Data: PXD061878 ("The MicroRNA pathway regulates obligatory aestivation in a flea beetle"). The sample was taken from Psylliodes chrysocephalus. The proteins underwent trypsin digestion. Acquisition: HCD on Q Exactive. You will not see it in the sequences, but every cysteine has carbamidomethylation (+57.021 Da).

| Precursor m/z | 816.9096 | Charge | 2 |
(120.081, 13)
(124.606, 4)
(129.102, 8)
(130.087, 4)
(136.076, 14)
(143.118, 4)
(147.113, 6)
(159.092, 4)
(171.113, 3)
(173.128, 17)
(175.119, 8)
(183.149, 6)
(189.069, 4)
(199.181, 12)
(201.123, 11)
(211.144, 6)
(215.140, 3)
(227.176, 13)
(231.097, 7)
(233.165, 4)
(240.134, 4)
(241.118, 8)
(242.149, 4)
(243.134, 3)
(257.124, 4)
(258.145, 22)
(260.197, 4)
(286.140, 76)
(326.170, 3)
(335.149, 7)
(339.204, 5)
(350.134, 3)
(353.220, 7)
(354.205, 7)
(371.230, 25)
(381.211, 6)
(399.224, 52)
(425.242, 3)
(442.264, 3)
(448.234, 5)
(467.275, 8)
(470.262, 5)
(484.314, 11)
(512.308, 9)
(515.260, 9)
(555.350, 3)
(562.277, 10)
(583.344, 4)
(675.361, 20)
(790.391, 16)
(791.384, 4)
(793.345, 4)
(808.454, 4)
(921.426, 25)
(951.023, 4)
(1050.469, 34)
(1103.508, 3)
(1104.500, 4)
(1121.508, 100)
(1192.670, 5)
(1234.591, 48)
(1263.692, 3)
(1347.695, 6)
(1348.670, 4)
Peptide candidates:
* N[Deamidated]GLLIAEMDLNLCR | 0.98
Calculated mass: 1631.8011 Da
Error: +2.2 ppm
Explained intensity: 69%
From protein: Beta-ureidopropionase (PSYICH_LOCUS4799, A0A9P0G6J3)
Organism: Psylliodes chrysocephalus
Observed mass: 1631.805 Da
Fragment annotation: 175.119: y1, 335.149: y2, 448.234: y3, 562.277: y4, 675.361: y5, 790.391: y6, 921.426: y7, 1050.469: y8, 1121.508: y9, 1234.591: y10, 286.140: b3, 399.224: b4, 512.308: b5, 583.344: b6, 381.211: b4-H2O, 258.145: a3, 371.230: a4, 484.314: a5, 555.350: a6, 143.118: GL-CO internal, 171.113: GL internal, 199.181: LL-CO internal, 227.176: LL internal